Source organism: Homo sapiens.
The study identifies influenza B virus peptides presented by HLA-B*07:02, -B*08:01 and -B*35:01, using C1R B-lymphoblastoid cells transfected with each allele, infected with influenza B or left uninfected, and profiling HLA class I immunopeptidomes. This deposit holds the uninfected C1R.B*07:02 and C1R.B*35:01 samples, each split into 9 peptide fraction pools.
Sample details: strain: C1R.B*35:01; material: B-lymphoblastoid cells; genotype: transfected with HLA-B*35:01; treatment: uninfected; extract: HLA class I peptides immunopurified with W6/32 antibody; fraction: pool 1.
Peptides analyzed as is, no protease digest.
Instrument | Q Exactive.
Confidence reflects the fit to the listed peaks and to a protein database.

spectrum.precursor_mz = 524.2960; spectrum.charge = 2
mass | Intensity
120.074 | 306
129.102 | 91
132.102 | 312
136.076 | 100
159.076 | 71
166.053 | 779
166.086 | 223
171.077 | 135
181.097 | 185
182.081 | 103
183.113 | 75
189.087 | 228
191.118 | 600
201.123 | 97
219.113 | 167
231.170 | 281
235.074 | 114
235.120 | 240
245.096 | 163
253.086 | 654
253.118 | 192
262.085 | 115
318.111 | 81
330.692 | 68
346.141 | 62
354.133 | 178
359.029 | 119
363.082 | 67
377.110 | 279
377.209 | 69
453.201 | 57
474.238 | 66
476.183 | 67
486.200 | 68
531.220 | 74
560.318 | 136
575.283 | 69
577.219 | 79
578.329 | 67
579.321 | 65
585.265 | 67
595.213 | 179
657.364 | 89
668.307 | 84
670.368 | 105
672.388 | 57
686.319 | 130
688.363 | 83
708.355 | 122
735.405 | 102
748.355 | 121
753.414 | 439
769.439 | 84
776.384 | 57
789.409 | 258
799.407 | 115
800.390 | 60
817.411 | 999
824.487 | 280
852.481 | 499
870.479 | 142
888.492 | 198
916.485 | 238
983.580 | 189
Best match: M(+15.99)PTKTIEVL 95%
Mods: oxidation on M1 | Formula: C46H82N10O15S | Calculated mass: 1046.5682 Da | Mass error: +8.8 ppm | Intensity explained: 33% | Precursor neutral mass: 1046.577 Da
Fragment annotation:
| m/z | ion |
|---|---|
| 132.10 | y1 |
| 231.17 | y2 |
| 245.10 | b2 |
| 346.14 | b3 |
| 474.24 | b4 |
| 575.28 | b5 |
| 688.36 | b6 |
| 817.41 | b7 |
| 916.49 | b8 |
| 181.10 | b2-CH4SO |
| 753.41 | b7-CH4SO |
| 799.41 | b7-H2O |
| 800.39 | b7-NH3 |
| 852.48 | b8-CH4SO |
| 888.49 | a8 |